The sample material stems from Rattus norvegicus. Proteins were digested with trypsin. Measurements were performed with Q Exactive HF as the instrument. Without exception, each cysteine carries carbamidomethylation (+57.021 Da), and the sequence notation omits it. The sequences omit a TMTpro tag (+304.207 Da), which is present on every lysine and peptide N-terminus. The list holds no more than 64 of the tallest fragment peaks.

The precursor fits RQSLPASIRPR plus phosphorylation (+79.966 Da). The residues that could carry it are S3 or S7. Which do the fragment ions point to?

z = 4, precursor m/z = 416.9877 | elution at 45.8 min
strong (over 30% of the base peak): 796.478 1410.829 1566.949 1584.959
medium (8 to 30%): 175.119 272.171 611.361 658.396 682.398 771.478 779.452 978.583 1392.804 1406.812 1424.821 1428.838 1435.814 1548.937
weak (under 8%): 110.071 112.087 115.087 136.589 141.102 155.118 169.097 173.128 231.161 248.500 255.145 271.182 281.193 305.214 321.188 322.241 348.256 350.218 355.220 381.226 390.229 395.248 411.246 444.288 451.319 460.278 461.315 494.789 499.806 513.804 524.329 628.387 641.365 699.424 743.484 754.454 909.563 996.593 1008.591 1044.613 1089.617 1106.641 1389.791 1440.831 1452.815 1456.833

S3 accounts for y6+ at 699.424, y7+ at 796.478 and y8+ at 909.563, which S7 cannot do. The position is S3, as in RQS[Phospho]LPASIRPR.

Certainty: 99%
Identified fragments: y1+ = 175.119, y2+ = 272.171, y2++ = 136.589, y4++ = 271.182, y5+ = 628.387, y6+ = 699.424, y6++ = 350.218, y7+ = 796.478, y8+ = 909.563, b1+ = 461.315, b1++ = 231.161, y2-NH3+ = 255.145, y3-NH3+ = 411.246, y4-NH3+ = 524.329, y5-NH3+ = 611.361, y6-NH3+ = 682.398, y7-NH3+ = 779.452, y7-NH3++ = 390.229, y9-H3PO4+ = 978.583, y10-H3PO4+ = 1106.641, b3-H3PO4+ = 658.396, b4-H3PO4+ = 771.478, b7-H3PO4++ = 513.804, imm(R-NH3) = 112.087, intact tag = 305.214